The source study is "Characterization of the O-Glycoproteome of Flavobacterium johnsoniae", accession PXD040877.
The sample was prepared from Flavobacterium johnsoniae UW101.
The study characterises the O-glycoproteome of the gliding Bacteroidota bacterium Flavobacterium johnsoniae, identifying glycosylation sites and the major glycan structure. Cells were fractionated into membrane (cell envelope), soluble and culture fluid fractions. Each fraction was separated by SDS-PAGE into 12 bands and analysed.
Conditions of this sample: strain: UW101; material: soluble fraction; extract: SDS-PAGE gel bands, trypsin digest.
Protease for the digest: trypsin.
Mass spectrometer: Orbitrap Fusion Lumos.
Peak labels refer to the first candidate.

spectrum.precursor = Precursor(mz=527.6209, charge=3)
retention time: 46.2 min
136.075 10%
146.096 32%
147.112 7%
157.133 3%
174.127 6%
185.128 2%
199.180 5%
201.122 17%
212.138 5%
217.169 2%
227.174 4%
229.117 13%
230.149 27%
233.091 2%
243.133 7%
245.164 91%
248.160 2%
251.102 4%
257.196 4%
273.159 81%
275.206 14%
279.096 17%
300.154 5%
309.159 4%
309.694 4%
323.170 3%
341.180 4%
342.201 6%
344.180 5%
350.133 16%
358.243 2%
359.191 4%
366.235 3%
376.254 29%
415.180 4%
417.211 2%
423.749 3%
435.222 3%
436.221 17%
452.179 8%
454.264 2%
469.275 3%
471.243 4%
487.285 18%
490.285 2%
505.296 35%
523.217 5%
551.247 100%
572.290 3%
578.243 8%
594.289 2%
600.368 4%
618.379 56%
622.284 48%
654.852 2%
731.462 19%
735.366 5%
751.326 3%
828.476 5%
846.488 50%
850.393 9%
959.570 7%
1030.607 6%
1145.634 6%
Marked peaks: 147.112 y1+ | 275.206 y2+ | 376.254 y3+ | 505.296 y4+ | 618.379 y5+ | 309.694 y5++ | 731.462 y6+ | 366.235 y6++ | 846.488 y7+ | 423.749 y7++ | 959.570 y8+ | 1030.607 y9+ | 1145.634 y10+ | 654.852 y11++ | 273.159 b2+ | 436.221 b3+ | 551.247 b4+ | 622.284 b5+ | 735.366 b6+ | 850.393 b7+ | 257.196 y2-H2O+ | 358.243 y3-H2O+ | 487.285 y4-H2O+ | 600.368 y5-H2O+ | 828.476 y7-H2O+ | 245.164 a2+ | 594.289 a5+ | 157.133 internal-AI-CO | 185.128 internal-AI | 199.180 internal-II-CO | 201.122 internal-ID-CO | 212.138 internal-TK-H2O | 227.174 internal-II | 229.117 internal-ID | 230.149 internal-TK | 243.133 internal-IE | 251.102 internal-YD-CO | 279.096 internal-YD | 300.154 internal-DAI | 341.180 internal-ETK-H2O | 342.201 internal-IDI | 344.180 internal-IET | 350.133 internal-YDA | 359.191 internal-ETK | 415.180 internal-DAID | 471.243 internal-DIIE | 136.075 immonium Y
Match: (+26.02)-VFYDAIDIIETKK
Confidence: 90%
Could also be: -
Theoretical neutral mass: 1579.8498 Da; Mass error: -5.6 ppm; Intensity explained: 90%; Protein match: Small ribosomal subunit protein uS7 (rpsG, A5FMY4); Neutral mass: 1579.841 Da; Order not shown by the fragments: V1-F2